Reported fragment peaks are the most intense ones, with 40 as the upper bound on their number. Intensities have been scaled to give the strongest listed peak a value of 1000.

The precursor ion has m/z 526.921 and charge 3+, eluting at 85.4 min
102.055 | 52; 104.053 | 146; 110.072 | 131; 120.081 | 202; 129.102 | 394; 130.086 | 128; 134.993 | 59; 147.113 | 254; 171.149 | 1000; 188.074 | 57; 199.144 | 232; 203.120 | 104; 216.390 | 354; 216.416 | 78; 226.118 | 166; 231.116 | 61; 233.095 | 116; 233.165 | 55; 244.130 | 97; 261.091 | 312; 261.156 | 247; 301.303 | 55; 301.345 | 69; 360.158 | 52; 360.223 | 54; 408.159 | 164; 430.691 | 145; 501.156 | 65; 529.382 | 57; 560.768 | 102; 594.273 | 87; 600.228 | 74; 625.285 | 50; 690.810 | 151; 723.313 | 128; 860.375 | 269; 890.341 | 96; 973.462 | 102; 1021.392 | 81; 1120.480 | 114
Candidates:
* VVMEFLHECMVNK 99%
Mods: none | Chemical formula: C69H111N17O19S3 | Intensity explained: 79% | Bonds covered: 10 of 12 | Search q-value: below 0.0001 | Precursor neutral mass: 1577.741 Da | Order taken from the database: C9-M10
Marked peaks:
102.055 | 52 imm E; 104.053 | 146 imm M; 110.072 | 131 imm H; 120.081 | 202 imm F; 129.102 | 394 y1-H2O; 130.086 | 128 y1-NH3; 134.993 | 59 n/a; 147.113 | 254 y1; 171.149 | 1000 a2; 188.074 | 57 n/a; 199.144 | 232 b2; 203.120 | 104 int. VM-CO; 216.390 | 354 n/a; 216.416 | 78 n/a; 226.118 | 166 n/a; 231.116 | 61 int. VM; 233.095 | 116 int. ME-CO; 233.165 | 55 n/a; 244.130 | 97 y2-NH3; 261.091 | 312 int. ME; 261.156 | 247 y2; 301.303 | 55 n/a; 301.345 | 69 n/a; 360.158 | 52 int. VME; 360.223 | 54 y3; 408.159 | 164 int. MEF; 430.691 | 145 y7++; 501.156 | 65 int. HECM; 529.382 | 57 n/a; 560.768 | 102 y9++; 594.273 | 87 y5; 600.228 | 74 n/a; 625.285 | 50 y10++; 690.810 | 151 y11++; 723.313 | 128 y6; 860.375 | 269 y7; 890.341 | 96 n/a; 973.462 | 102 y8; 1021.392 | 81 n/a; 1120.480 | 114 n/a

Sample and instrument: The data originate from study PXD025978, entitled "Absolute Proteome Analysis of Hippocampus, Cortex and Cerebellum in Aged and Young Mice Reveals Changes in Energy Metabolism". The sample under study is from Mus musculus. Digestion was done with trypsin. Instrument and fragmentation method: Q Exactive HF, HCD.